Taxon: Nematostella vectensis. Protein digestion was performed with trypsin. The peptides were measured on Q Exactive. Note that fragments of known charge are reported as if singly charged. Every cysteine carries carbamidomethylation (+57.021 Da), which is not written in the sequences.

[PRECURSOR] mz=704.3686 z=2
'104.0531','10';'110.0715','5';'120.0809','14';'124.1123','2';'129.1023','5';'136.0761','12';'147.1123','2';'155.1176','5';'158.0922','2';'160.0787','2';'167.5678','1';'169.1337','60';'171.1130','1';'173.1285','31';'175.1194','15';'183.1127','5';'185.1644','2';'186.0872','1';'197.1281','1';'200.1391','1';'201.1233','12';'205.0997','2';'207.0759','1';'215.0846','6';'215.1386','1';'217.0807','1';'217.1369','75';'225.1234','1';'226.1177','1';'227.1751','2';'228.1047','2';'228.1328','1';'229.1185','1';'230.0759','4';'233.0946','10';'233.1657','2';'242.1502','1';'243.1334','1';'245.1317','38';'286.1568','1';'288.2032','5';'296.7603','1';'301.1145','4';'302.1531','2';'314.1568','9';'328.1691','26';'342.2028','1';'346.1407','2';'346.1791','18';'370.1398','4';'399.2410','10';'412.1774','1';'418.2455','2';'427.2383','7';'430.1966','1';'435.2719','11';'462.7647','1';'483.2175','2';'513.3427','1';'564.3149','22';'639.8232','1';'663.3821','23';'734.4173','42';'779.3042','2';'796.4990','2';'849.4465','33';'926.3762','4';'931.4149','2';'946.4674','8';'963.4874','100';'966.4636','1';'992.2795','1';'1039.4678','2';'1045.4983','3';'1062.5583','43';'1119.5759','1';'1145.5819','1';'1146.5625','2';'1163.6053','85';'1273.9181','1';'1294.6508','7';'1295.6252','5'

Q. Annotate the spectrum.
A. 963.4874 -> y8, 1163.6053 -> y10, 217.1369 -> a2, 1062.5583 -> y9, 734.4173 -> y6, 245.1317 -> b2, 849.4465 -> y7, 173.1285 -> TV-CO internal, 328.1691 -> b3-H2O, 663.3821 -> y5, 564.3149 -> y4, 346.1791 -> b3, 175.1194 -> y1, 120.0809 -> immonium F, 201.1233 -> TV internal, 435.2719 -> y3, 104.0531 -> immonium M, 233.0946 -> MT internal, 946.4674 -> y8-NH3, 1294.6508 -> y11, 427.2383 -> b4-H2O, 215.0846 -> MT-H2O internal, 288.2032 -> y2, 183.1127 -> TV-H2O internal, 230.0759 -> ND internal, 301.1145 -> NDA internal, 205.0997 -> MT-CO internal, 158.0922 -> y1-NH3, 418.2455 -> y3-NH3, 229.1185 -> VE internal, 171.1130 -> AV internal, 430.1966 -> TVND internal

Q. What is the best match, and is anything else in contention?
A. IMTVNDAVEFLR
How sure: confident, 99%

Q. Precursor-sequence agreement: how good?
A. We calculate m/z 704.3687, so the error is -0.1 ppm.

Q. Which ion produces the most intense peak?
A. The ion y8 accounts for m/z 963.4874: the last 8 residues (NDAVEFLR), charge 1+.

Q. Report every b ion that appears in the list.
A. b2 and b3.